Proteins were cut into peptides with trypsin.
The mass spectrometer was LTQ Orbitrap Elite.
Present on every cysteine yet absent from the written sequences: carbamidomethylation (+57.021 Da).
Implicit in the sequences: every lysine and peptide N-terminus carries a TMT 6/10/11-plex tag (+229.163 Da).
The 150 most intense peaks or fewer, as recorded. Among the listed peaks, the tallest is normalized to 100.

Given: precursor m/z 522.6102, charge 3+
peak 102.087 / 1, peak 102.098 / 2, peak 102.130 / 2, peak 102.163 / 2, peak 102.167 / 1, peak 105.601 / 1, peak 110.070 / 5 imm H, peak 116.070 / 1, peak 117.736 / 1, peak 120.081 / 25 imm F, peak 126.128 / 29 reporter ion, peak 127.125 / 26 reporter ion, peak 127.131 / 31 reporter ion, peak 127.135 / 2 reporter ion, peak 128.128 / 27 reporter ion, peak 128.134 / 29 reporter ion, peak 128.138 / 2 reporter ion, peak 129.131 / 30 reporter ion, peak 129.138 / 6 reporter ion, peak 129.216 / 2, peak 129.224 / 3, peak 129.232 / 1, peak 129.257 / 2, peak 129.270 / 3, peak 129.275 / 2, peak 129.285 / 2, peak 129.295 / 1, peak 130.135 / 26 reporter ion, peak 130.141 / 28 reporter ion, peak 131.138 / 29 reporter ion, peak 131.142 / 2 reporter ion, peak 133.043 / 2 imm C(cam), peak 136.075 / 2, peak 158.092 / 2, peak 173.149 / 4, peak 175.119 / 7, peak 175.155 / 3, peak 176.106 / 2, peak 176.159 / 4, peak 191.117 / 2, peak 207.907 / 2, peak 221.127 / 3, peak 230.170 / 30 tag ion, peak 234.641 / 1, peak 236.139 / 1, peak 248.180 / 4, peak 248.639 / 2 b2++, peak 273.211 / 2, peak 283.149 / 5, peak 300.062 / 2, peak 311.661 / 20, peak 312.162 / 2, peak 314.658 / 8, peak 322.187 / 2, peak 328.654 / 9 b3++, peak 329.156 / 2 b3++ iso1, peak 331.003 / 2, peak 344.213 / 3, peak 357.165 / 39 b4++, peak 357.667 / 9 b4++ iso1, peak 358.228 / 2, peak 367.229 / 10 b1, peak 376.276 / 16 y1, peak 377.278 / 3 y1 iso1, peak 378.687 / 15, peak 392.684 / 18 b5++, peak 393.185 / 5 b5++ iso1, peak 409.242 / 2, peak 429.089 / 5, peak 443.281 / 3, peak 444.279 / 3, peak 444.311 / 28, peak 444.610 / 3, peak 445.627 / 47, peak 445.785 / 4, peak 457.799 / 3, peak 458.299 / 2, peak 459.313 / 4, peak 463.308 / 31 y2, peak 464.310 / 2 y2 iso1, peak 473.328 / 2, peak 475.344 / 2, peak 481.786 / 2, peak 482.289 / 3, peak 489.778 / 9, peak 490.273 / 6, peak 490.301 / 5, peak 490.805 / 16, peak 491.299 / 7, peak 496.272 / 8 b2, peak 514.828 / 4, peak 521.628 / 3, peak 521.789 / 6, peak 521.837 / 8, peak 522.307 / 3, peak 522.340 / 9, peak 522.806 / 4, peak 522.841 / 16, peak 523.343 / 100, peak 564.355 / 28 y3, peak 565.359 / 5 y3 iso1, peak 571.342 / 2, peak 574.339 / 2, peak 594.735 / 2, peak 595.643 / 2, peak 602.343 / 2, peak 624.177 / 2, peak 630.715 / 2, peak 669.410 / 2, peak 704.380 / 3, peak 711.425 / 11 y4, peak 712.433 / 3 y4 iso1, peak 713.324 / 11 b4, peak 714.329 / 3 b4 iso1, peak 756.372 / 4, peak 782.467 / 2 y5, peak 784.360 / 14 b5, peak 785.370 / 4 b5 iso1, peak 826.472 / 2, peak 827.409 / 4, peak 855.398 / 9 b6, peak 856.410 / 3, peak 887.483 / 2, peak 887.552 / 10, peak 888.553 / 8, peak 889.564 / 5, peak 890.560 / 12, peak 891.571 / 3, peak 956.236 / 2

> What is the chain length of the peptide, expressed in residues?
Peptide length = 10 residues.

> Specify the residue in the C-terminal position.
Lysine (K)

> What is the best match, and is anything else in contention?
HECGAAFTSK, probability 99%

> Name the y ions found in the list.
y1, y2, y3, y4 and y5.

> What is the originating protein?
Cullin-4B (Cul4b, A6JMK5), residues 693 to 702; it is shared, with other genes numbering 1.

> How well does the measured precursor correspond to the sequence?
Theory gives m/z 522.6097; the error is then +0.9 ppm.